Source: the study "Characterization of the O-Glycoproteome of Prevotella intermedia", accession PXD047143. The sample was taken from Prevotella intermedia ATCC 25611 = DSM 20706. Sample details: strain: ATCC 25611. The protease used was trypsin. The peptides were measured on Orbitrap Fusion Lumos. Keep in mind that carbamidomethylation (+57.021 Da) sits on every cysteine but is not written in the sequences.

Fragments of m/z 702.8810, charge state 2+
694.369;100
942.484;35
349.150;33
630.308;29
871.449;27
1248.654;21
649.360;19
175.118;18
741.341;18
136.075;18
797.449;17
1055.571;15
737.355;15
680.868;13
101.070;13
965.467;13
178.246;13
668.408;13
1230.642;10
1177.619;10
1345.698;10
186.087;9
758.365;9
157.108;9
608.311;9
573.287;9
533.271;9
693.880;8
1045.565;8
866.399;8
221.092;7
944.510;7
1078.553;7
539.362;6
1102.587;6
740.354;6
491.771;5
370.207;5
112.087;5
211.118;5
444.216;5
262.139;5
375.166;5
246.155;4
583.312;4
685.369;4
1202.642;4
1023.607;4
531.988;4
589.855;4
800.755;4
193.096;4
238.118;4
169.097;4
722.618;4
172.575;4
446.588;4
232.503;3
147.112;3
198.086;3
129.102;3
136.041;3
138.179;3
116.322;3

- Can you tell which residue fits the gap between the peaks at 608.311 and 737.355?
  Between the peaks lies a gap of 129.044, matching glutamate (E), for which the residue mass is 129.043.

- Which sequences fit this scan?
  {"RAVLVEEFTGQR": "near certain, 99%"}

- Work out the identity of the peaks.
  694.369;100 [precursor-NH3++]
942.484;35 [unassigned]
349.150;33 [unassigned]
630.308;29 [unassigned]
871.449;27 [unassigned]
1248.654;21 [y11]
649.360;19 [unassigned]
175.118;18 [y1]
741.341;18 [unassigned]
136.075;18 [unassigned]
797.449;17 [b7]
1055.571;15 [unassigned]
737.355;15 [y6]
680.868;13 [unassigned]
101.070;13 [immonium Q]
965.467;13 [y8]
178.246;13 [unassigned]
668.408;13 [b6]
1230.642;10 [b11]
1177.619;10 [y10]
1345.698;10 [unassigned]
186.087;9 [GQ internal]
758.365;9 [unassigned]
157.108;9 [y1-H2O]
608.311;9 [y5]
573.287;9 [unassigned]
533.271;9 [unassigned]
693.880;8 [precursor-H2O++]
1045.565;8 [b9]
866.399;8 [y7]
221.092;7 [unassigned]
944.510;7 [b8]
1078.553;7 [y9]
539.362;6 [b5]
1102.587;6 [b10]
740.354;6 [unassigned]
491.771;5 [unassigned]
370.207;5 [unassigned]
112.087;5 [immonium R-NH3]
211.118;5 [b2-NH3]
444.216;5 [y4-NH3]
262.139;5 [unassigned]
375.166;5 [unassigned]
246.155;4 [unassigned]
583.312;4 [unassigned]
685.369;4 [unassigned]
1202.642;4 [a11]
1023.607;4 [unassigned]
531.988;4 [unassigned]
589.855;4 [unassigned]
800.755;4 [unassigned]
193.096;4 [unassigned]
238.118;4 [unassigned]
169.097;4 [unassigned]
722.618;4 [unassigned]
172.575;4 [unassigned]
446.588;4 [unassigned]
232.503;3 [unassigned]
147.112;3 [unassigned]
198.086;3 [unassigned]
129.102;3 [unassigned]
136.041;3 [unassigned]
138.179;3 [unassigned]
116.322;3 [unassigned]
Probably mixed in: YGQLAIQGPEAEK [z=2] - 147.112 y1; 221.092 b2; 349.150 b3; 533.271 b5; 573.287 y5; 630.308 y6; 758.365 y7; 871.449 y8; 942.484 y9; 1055.571 y10